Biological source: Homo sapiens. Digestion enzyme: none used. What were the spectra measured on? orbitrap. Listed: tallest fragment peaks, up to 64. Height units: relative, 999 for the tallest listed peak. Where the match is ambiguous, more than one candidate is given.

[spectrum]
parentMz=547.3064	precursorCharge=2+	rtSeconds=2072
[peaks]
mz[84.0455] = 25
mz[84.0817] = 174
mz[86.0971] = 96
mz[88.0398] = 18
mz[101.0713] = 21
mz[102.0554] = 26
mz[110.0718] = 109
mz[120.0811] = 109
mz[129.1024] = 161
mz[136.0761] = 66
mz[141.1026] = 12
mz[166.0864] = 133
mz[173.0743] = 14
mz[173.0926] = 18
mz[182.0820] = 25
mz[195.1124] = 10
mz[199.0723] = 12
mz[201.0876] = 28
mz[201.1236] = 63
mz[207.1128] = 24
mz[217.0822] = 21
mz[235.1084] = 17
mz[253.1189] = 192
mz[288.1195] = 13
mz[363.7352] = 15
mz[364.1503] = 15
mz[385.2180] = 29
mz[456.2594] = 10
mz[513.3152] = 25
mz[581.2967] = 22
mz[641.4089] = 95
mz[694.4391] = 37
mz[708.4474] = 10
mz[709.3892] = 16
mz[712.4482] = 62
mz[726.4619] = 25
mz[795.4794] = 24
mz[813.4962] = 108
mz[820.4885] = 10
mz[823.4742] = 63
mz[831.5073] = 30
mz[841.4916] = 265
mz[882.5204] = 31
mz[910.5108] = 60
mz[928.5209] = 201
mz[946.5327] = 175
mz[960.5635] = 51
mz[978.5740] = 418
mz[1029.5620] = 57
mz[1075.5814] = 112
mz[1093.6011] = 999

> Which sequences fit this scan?
1. DLRKKAESF (prob. 0.99)

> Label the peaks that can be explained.
84.0455 imm E-H2O | 84.0817 imm K-NH3 | 86.0971 imm L/I | 88.0398 a1 | 102.0554 imm E | 120.0811 imm F | 166.0864 y1 | 173.0926 AE-CO internal | 199.0723 ES-H2O internal | 201.0876 AE internal | 201.1236 a2 | 217.0822 ES internal | 235.1084 y2-H2O | 253.1189 y2 | 288.1195 AES internal | 364.1503 y3-H2O | 385.2180 b3 | 513.3152 b4 | 581.2967 y5 | 641.4089 b5 | 694.4391 b6-H2O | 709.3892 y6 | 712.4482 b6 | 813.4962 a7 | 823.4742 b7-H2O | 841.4916 b7 | 910.5108 b8-H2O | 928.5209 b8 | 960.5635 y8-H2O | 978.5740 y8 | 1093.6011 precursor